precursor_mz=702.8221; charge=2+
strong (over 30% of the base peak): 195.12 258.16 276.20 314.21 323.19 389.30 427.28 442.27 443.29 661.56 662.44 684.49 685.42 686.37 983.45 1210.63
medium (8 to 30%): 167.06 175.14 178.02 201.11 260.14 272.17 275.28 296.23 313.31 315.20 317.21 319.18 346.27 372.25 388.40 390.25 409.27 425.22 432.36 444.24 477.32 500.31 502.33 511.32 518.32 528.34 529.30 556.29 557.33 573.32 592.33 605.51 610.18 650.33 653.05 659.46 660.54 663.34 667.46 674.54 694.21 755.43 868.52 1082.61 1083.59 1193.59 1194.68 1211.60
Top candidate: GHQVDLYDSNEK
Assignment confidence: 0.99
PTMs: none; Elemental formula: C59H89N17O23; Precursor mass error: -1.5 ppm; Explained intensity: 32%; Bond coverage: 10 of 11; Precursor neutral mass: 1403.630 Da; Stretches of unproven order: E11-K12
Fragment annotation:
276.20  y2
390.25  y3
477.32  y4
592.33  y5
755.43  y6
868.52  y7
983.45  y8
1082.61  y9
1210.63  y10
674.54  y11(2+)
195.12  b2
323.19  b3
650.33  b6
258.16  y2-H2O
372.25  y3-H2O
1193.59  y10-NH3
167.06  a2
1083.59  y9 isotope
1194.68  y10-NH3 isotope
1211.60  y10 isotope

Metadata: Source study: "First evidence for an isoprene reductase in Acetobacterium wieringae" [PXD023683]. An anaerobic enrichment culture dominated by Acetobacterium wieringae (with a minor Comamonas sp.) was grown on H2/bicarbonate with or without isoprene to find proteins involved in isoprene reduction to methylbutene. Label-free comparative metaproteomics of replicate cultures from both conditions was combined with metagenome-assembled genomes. Sample details: organism: enrichment culture (Acetobacterium wieringae and Comamonas sp.); material: cells; medium: H2/bicarbonate minimal medium; treatment: isoprene; time: 10 days. Digest: trypsin. Spectra were acquired by HCD fragmentation; the instrument was Orbitrap Fusion Lumos. Fragment tolerance: 0.5 m/z.